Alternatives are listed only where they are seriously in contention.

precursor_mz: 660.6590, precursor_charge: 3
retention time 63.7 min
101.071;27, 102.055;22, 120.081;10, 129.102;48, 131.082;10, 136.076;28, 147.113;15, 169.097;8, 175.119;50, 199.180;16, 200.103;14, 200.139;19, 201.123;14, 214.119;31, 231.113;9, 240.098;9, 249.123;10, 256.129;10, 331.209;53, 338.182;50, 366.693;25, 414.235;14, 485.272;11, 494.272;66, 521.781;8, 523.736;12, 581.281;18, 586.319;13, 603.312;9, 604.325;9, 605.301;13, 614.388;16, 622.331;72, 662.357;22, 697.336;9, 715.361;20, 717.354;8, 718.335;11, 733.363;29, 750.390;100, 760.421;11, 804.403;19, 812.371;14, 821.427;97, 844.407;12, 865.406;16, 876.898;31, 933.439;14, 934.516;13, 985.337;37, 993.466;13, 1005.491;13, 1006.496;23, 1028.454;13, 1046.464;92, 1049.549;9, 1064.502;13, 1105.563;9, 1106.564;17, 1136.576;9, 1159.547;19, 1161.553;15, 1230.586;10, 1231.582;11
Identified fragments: {"imm Q": 101.07, "imm E": 102.06, "imm Y": 136.08, "y1+": 175.12, "int AQ": 200.10, "b2+": 200.14, "y3+": 331.21, "b4+": 414.24, "b5+": 485.27, "y4+": 494.27, "b10++": 523.74, "b6+": 586.32, "y5-NH3+": 605.30, "y5+": 622.33, "b7+": 715.36, "y6-NH3+": 733.36, "y6+": 750.39, "y7-NH3+": 804.40, "y7+": 821.43, "b8+": 844.41, "y8+": 934.52, "b10-H2O+": 1028.45, "b10+": 1046.46, "y10+": 1136.58, "b11+": 1159.55, "b12+": 1230.59, "b12+ 13C": 1231.58}
Assignment: AKVDATEESDLAQQYGVR (prob. 99%)
Modified residues: none
Calculated mass: 1978.9596 Da
Backbone bonds with an ion: 13 of 17
Species: Homo sapiens
Order taken from the database: A1-K2, V3-D4, S9-D10, G16-V17

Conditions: Sample origin: Homo sapiens. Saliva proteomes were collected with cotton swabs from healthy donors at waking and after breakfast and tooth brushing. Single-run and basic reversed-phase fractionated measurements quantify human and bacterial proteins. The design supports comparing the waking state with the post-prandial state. Sample details: material: saliva; clinical group: healthy; fraction: 8. Fragmentation was carried out by HCD.